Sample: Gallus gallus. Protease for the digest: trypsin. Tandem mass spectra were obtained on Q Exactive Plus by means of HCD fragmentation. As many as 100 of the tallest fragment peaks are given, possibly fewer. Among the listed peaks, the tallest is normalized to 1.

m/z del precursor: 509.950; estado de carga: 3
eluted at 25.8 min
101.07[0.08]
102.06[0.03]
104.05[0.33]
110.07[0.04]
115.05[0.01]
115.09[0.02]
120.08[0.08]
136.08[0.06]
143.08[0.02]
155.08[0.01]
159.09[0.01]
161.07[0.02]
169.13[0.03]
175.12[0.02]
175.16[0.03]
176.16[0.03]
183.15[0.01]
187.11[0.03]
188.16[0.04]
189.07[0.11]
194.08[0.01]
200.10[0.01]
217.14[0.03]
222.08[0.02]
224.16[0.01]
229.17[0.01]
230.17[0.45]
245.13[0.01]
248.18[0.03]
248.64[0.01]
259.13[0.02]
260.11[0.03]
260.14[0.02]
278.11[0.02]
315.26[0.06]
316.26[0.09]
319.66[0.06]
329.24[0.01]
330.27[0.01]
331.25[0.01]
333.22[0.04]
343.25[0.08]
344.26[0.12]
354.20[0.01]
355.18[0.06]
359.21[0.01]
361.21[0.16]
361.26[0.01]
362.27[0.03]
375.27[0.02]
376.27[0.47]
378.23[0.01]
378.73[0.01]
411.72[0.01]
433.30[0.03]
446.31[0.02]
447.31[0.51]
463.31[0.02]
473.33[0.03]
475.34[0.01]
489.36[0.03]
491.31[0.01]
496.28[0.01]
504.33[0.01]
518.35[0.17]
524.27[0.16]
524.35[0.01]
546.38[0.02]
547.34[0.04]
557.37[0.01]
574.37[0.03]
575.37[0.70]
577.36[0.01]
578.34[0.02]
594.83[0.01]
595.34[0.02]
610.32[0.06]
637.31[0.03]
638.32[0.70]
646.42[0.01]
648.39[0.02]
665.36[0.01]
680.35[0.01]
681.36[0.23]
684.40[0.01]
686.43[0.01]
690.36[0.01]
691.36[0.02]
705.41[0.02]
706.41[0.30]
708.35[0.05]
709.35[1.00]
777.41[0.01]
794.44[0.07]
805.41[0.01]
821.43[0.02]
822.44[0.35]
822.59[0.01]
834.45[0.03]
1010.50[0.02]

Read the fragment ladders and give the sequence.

The precursor, m/z 509.950 with charge state 3+, has neutral mass 1526.828 Da.

In the y series, reading runs from the C-terminus and begins at water plus a proton (19.018):
y1 376.27: +357.25 = K(+229.16)
y2 447.31: +71.04 = A
y3 518.35: +71.04 = A
y4 575.37: +57.02 = G
y5 706.41: +131.04 = M
Delta mass, final y ion to intact peptide (MH+): 821.43 = an open gap

Start at 1.007 (a proton) and follow the b series from the N-terminus:
b1 361.21: +360.20 = M with the terminal +229.16
b2 524.27: +163.06 = Y
b3 638.32: +114.05 = N
b4 709.35: +71.03 = A
b5 822.44: +113.09 = L/I
b7 1010.50: +188.06 = a gap (could be G + M, or S + T, in either order)
Spacing between the final b ion and MH+ minus water: 499.32 = an open gap

Calculated mass 1526.835 Da; matched peptide [+229.1629]-MYNALMGAAK[+229.1629]. Caveat: nothing in these steps tells L from I.

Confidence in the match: 99%
Peak labels: 709.35 [b4], 638.32 [b3], 575.37 [y4], 447.31 [y2], 376.27 [y1], 230.17 [tag ion], 822.44 [b5], 104.05 [Imm-M], 706.41 [y5], 681.36 [a4], 518.35 [y3], 524.27 [b2], 361.21 [b1], 189.07 [internal MG], 794.44 [a5], 136.08 [Imm-Y], 610.32 [a3], 333.22 [a1], 260.11 [internal MGA], 217.14 [internal LM-CO], 278.11 [internal YN], 1010.50 [b7], 161.07 [internal MG-CO], 143.08 [internal AA], 115.09 [internal AA-CO], 805.41 [b5-NH3], 245.13 [internal LM], 200.10 [internal GAA], 496.28 [a2], 224.16 [y2++]